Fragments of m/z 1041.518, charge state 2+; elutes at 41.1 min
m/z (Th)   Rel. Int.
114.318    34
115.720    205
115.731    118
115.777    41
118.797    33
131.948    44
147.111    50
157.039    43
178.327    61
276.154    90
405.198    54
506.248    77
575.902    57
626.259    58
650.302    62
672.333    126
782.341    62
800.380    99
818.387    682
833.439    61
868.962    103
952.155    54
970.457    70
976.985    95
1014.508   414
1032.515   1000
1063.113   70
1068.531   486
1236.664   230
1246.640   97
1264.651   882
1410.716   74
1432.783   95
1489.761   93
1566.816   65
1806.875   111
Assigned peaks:
147.111	y1 +K
276.154	y2 +E
405.198	y3 +E
506.248	y4 +T
650.302	y6 +GS
818.387	y8 +PA
1014.508	y10 +PV
1410.716	y14
1566.816	y15 +R
833.439	y16^2+ +V
868.962	y17^2+ +A
976.985	y19^2+ +SE
672.333	b6
1068.531	b10
1264.651	b12 +PV
1489.761	b15 +PAG
1806.875	b18 +STE
800.380	y8-18
1246.640	b12-18
1236.664	a12
1032.515	precursor-18^2+
Peptide call: ESEAVRPEAVPVPAGSTEEK
How sure: confident
Intensity explained: 83% | Cleavages seen: 13 of 19 | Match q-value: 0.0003 | Measured neutral mass: 2081.021 Da | Order not fixed by the main ion series: S2-E3, P7-V10, P11-V12, P13-A14

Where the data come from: Species in the dataset: Yarrowia lipolytica and Rhodotorula toruloides. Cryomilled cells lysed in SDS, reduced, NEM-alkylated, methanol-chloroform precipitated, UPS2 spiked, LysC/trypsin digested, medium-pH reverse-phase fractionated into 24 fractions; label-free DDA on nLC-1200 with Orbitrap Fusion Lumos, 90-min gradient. Recorded for this sample: strain: IFO0880; material: cells; method: label-free data-dependent acquisition, Orbitrap Fusion Lumos. The sample was digested using trypsin. Note that fragmentation was by HCD.